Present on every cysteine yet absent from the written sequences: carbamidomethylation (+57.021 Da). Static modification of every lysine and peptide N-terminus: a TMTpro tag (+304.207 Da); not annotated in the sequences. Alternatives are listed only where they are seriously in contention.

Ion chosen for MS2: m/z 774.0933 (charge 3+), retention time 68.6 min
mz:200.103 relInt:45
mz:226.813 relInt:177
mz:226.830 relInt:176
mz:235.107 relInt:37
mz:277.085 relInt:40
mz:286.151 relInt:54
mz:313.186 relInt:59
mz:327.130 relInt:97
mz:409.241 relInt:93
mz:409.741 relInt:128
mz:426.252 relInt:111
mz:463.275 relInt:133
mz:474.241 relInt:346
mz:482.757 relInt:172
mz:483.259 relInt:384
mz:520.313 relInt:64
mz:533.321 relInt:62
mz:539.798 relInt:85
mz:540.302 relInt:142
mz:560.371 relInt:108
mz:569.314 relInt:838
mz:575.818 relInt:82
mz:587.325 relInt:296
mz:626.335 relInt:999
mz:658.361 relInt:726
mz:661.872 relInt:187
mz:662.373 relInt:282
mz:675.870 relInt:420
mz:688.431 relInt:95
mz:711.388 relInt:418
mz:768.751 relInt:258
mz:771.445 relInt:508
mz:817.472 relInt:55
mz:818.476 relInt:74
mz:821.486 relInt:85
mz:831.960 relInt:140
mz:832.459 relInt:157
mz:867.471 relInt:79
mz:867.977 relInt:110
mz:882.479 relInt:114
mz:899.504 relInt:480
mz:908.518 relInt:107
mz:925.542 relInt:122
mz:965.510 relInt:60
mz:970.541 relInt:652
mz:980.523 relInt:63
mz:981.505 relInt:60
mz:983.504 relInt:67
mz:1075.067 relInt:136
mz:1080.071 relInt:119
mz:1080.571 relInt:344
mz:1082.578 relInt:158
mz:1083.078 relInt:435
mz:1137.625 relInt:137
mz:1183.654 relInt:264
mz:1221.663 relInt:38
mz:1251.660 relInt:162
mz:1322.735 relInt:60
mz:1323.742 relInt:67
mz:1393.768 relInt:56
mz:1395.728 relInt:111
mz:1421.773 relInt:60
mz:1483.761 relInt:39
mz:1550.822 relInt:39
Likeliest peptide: RYTISPDNVAQLAIGNQR
Match probability: 0.99
PTMs: only the fixed ones | Elemental formula: C94[13C]7H167N29[15N]2O31 | Theoretical neutral mass: 2319.2620 Da | Precursor error: -1.7 ppm | Matched intensity: 63% | Bonds covered: 9 of 17 | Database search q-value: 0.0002 | Species: Bdellovibrio bacteriovorus | Order taken from the database: R1-S5, P6-D7, G15-R18
Peak annotations:
mz:200.103 relInt:45 ann:int AQ
mz:226.813 relInt:177 ann:?
mz:226.830 relInt:176 ann:?
mz:235.107 relInt:37 ann:?
mz:277.085 relInt:40 ann:?
mz:286.151 relInt:54 ann:y2-NH3
mz:313.186 relInt:59 ann:int AQL
mz:327.130 relInt:97 ann:int PDN
mz:409.241 relInt:93 ann:?
mz:409.741 relInt:128 ann:?
mz:426.252 relInt:111 ann:?
mz:463.275 relInt:133 ann:b5^2
mz:474.241 relInt:346 ann:y4
mz:482.757 relInt:172 ann:?
mz:483.259 relInt:384 ann:?
mz:520.313 relInt:64 ann:?
mz:533.321 relInt:62 ann:?
mz:539.798 relInt:85 ann:?
mz:540.302 relInt:142 ann:?
mz:560.371 relInt:108 ann:?
mz:569.314 relInt:838 ann:b7^2
mz:575.818 relInt:82 ann:?
mz:587.325 relInt:296 ann:y5
mz:626.335 relInt:999 ann:b8^2
mz:658.361 relInt:726 ann:y6
mz:661.872 relInt:187 ann:?
mz:662.373 relInt:282 ann:?
mz:675.870 relInt:420 ann:b9^2
mz:688.431 relInt:95 ann:?
mz:711.388 relInt:418 ann:b10^2
mz:768.751 relInt:258 ann:?
mz:771.445 relInt:508 ann:y7
mz:817.472 relInt:55 ann:?
mz:818.476 relInt:74 ann:?
mz:821.486 relInt:85 ann:b4-NH3
mz:831.960 relInt:140 ann:b12^2
mz:832.459 relInt:157 ann:b12^2 iso1
mz:867.471 relInt:79 ann:b13^2
mz:867.977 relInt:110 ann:b13^2 iso1
mz:882.479 relInt:114 ann:y8-NH3
mz:899.504 relInt:480 ann:y8
mz:908.518 relInt:107 ann:b5-NH3
mz:925.542 relInt:122 ann:b5
mz:965.510 relInt:60 ann:?
mz:970.541 relInt:652 ann:y9
mz:980.523 relInt:63 ann:?
mz:981.505 relInt:60 ann:?
mz:983.504 relInt:67 ann:?
mz:1075.067 relInt:136 ann:?
mz:1080.071 relInt:119 ann:?
mz:1080.571 relInt:344 ann:?
mz:1082.578 relInt:158 ann:?
mz:1083.078 relInt:435 ann:?
mz:1137.625 relInt:137 ann:b7
mz:1183.654 relInt:264 ann:y11
mz:1221.663 relInt:38 ann:?
mz:1251.660 relInt:162 ann:b8
mz:1322.735 relInt:60 ann:?
mz:1323.742 relInt:67 ann:?
mz:1393.768 relInt:56 ann:a10
mz:1395.728 relInt:111 ann:y13
mz:1421.773 relInt:60 ann:b10
mz:1483.761 relInt:39 ann:?
mz:1550.822 relInt:39 ann:?

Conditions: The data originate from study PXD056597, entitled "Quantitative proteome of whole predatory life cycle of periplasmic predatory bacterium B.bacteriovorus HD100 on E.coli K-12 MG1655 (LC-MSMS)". This one is from Bdellovibrio bacteriovorus HD100. Sample details: strain: HD100 and K-12 MG1655; material: cell pellet; genotype: wild type; medium: Ca/HEPES buffer. Protease used: trypsin. Measured on Orbitrap Fusion Lumos.